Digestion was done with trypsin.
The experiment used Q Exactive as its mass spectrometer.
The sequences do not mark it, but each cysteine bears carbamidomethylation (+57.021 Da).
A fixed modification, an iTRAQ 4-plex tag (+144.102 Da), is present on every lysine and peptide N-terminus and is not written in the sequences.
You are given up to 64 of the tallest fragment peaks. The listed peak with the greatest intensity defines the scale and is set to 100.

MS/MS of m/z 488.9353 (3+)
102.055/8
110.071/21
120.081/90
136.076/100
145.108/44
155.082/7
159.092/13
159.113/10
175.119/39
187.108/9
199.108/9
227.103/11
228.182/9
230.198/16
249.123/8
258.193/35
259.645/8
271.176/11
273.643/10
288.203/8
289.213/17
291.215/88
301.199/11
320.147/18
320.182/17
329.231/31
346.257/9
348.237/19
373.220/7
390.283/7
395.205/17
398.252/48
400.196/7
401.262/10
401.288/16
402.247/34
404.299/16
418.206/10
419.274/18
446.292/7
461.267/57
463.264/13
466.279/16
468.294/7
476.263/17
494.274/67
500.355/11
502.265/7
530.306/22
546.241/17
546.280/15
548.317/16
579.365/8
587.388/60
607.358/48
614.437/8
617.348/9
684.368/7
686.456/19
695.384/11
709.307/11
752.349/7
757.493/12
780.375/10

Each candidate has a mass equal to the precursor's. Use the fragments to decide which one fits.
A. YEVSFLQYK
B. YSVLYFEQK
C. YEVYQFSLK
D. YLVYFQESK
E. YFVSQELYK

Select B (YSVLYFEQK). The number of matched b and y ions is 1 for A, 7 for B, 2 for C, 1 for D and 1 for E.

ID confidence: 0.99
Annotated peaks: 291.215 (y1); 419.274 (y2); 548.317 (y3); 695.384 (y4); 395.205 (b2); 494.274 (b3); 607.358 (b4); 401.262 (y2-H2O); 402.247 (y2-NH3); 530.306 (y3-H2O); 476.263 (b3-H2O); 466.279 (a3); 579.365 (a4); 159.113 (int SV-CO); 187.108 (int SV); 102.055 (imm E); 120.081 (imm F); 136.076 (imm Y); 145.108 (tag ion)